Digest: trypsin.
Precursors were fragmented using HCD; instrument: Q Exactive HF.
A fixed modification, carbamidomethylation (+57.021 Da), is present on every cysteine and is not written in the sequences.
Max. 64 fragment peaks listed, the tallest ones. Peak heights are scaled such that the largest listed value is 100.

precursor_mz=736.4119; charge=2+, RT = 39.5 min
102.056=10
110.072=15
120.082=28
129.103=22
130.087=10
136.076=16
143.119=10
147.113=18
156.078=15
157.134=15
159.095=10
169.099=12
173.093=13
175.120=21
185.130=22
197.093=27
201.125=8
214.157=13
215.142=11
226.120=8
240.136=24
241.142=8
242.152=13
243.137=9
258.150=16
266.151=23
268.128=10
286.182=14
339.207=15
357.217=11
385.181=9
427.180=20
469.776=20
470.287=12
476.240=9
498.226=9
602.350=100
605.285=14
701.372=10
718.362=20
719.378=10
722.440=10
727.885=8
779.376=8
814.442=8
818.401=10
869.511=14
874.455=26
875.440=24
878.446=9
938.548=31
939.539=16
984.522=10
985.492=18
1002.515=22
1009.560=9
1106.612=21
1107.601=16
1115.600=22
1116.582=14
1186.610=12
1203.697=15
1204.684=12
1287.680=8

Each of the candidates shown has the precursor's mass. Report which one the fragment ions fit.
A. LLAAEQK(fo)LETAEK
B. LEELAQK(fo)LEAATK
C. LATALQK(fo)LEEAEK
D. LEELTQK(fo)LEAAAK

It is C, LATALQK(fo)LEEAEK.

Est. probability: 90%
Peak annotations: 147.113 y1; 476.240 y4; 605.285 y5; 718.362 y6; 874.455 y7; 1002.515 y8; 1115.600 y9; 1186.610 y10; 1287.680 y11; 185.130 b2; 286.182 b3; 357.217 b4; 129.103 y1-H2O; 130.087 y1-NH3; 985.492 y8-NH3; 339.207 b4-H2O; 1107.601 b10-H2O; 157.134 a2; 727.885 parent-NH3++; 102.056 imm(E)